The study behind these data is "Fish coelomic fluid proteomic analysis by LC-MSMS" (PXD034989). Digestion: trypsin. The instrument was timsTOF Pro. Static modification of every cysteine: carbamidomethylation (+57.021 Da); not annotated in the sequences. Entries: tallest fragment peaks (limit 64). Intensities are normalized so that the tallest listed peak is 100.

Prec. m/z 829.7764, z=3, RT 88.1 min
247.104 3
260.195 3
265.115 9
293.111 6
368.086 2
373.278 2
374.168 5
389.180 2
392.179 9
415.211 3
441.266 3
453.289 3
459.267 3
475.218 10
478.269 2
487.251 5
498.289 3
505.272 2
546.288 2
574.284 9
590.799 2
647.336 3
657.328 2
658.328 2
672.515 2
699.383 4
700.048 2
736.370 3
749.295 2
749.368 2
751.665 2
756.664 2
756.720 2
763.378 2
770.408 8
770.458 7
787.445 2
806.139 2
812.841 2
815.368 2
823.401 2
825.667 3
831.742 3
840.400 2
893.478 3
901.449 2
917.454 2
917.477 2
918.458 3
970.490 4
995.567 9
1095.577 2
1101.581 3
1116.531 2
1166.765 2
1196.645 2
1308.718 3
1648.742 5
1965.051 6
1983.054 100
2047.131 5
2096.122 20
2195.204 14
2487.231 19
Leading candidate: EYVLPTFEVTIEAPQPYHILK - 90%
Elemental formula: C119H179N25O33
Measured neutral mass: 2486.307 Da
Order taken from the database: E1-Y2, P5-T10, I11-A13, P14-Q15, P16-H18, L20-K21
Fragment annotation:
- y2, 260.20
- a2, 265.12
- b2, 293.11
- y3, 373.28
- b3-H2O, 374.17
- internal-QPY, 389.18
- b3, 392.18
- internal-PTFE, 475.22
- b4-H2O, 487.25
- y8++, 498.29
- b4, 505.27
- internal-PTFEV, 574.28
- y18+++, 699.38
- internal-PQPYHI, 736.37
- y6, 770.46
- y8, 995.57
- y11, 1308.72
- y17-H2O, 1965.05
- y17, 1983.05
- y18, 2096.12
- y19, 2195.20